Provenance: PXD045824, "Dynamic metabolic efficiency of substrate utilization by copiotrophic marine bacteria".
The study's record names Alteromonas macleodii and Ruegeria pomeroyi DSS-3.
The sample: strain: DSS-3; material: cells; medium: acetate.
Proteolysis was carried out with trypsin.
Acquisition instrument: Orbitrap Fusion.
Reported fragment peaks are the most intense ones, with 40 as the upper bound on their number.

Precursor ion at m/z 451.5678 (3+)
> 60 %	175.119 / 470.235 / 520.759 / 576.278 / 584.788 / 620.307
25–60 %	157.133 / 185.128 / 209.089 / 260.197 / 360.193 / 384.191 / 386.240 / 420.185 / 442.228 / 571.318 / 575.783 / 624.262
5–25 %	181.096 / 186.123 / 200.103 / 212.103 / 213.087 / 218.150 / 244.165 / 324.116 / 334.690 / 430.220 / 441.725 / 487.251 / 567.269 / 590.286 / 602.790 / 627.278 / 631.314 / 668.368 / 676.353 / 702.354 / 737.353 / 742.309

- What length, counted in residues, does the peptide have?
  Its length is 12 residues.

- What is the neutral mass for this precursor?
  Neutral mass: 1351.682 Da; formula: (m/z − 1.00728) × 3.

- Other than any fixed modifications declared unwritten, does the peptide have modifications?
  None to report.

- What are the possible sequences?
  LAQTGYASETRR
How sure: 0.99
Competing matches: -

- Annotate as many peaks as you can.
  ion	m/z
a2	157.13
y1	175.12
b2	185.13
int AQ	200.10
y6^2	360.19
y7^2	441.73
y8^2	470.24
y9^2	520.76
y10-18^2	575.78
y10-17^2	576.28
y10^2	584.79
y11^2	620.31
y5-17	631.31
y6-17	702.35

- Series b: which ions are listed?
  b2.